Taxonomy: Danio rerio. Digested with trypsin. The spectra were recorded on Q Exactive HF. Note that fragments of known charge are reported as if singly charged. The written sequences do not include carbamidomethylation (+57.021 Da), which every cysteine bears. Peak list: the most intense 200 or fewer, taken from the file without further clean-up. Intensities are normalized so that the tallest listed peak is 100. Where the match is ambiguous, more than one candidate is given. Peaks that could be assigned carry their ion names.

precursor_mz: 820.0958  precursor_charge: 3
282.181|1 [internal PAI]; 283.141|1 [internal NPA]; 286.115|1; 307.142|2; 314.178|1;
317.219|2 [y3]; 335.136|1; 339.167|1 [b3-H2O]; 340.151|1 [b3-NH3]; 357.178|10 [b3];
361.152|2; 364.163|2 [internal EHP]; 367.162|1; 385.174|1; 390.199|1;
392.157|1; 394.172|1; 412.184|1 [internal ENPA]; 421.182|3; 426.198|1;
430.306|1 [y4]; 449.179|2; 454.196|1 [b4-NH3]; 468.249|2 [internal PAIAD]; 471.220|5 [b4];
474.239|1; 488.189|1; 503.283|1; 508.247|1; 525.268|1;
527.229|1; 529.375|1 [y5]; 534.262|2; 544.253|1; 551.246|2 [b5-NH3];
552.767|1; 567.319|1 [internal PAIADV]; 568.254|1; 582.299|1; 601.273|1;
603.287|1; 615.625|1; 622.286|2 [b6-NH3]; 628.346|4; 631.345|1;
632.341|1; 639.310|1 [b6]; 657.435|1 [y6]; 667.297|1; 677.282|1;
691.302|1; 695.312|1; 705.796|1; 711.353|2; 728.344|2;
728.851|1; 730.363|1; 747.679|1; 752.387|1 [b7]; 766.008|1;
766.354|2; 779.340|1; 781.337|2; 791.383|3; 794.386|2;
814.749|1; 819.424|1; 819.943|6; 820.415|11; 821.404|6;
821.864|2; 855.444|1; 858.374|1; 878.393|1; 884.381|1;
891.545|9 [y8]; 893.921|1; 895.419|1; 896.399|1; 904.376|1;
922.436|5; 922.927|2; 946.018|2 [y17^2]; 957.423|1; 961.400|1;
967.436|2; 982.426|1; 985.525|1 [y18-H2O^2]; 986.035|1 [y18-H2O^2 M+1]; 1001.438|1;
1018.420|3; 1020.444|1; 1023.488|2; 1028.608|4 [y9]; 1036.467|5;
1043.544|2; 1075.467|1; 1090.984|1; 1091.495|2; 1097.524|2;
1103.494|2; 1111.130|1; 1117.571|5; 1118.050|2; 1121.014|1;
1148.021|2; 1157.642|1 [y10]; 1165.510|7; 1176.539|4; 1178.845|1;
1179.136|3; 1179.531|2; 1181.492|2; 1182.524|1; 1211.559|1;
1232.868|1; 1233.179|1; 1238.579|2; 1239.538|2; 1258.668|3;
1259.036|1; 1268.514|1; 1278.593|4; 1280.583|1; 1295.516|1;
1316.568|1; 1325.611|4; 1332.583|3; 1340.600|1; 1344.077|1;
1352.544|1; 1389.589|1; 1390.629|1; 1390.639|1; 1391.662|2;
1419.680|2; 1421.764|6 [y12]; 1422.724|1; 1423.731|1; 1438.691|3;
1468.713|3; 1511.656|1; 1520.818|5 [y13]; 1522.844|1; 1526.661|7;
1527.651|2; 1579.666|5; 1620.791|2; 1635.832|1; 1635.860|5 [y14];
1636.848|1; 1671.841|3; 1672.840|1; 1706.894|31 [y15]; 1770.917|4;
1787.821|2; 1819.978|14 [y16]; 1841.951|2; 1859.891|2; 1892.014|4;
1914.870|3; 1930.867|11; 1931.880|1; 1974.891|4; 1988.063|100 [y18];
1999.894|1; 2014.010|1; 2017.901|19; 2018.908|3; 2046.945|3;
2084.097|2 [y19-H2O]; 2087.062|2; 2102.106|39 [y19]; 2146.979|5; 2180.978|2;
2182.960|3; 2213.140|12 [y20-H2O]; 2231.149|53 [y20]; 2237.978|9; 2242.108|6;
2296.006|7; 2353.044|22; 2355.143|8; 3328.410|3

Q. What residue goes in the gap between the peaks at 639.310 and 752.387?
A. Gap: 113.077 | Match: leucine or isoleucine (L/I) | Residue mass: 113.084

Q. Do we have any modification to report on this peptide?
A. No, nothing to report.

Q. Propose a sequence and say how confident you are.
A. NIENPAIADVYTEHPHQVIVAK (near certain, 99%)

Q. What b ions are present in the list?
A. b3, b4, b6 and b7.